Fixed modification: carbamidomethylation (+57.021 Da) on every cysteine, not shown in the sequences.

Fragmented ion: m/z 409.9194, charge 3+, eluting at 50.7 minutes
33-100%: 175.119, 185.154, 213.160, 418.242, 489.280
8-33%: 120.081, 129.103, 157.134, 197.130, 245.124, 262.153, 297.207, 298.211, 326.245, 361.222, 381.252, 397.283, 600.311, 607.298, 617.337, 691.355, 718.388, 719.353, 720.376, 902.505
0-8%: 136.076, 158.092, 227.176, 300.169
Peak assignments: 158.092 is y1-17, 175.119 is y1, 213.160 is b2, 227.176 is int LL, 245.124 is y2-17, 262.153 is y2, 298.211 is int LLA, 300.169 is y6-18(2+), 326.245 is b3, 361.222 is y3, 397.283 is b4, 418.242 is y4, 489.280 is y5, 600.311 is y6-17, 617.337 is y6, 718.388 is y7, 902.505 is y9
Candidate: VLLALTQAGVSR 99%
Modifications: none; Intensity explained: 69%; Bond coverage: 10 of 11; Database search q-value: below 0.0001; Observed mass: 1226.736 Da

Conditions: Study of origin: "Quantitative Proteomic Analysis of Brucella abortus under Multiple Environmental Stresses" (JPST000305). organism=Brucella abortus. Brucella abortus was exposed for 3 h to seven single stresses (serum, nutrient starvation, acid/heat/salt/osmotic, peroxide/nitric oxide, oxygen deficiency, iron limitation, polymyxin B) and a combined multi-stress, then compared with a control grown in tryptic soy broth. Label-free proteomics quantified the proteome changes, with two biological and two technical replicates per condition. Sample details: strain: 104-M; material: cells. The digestion used trypsin. Spectra were acquired on Q Exactive.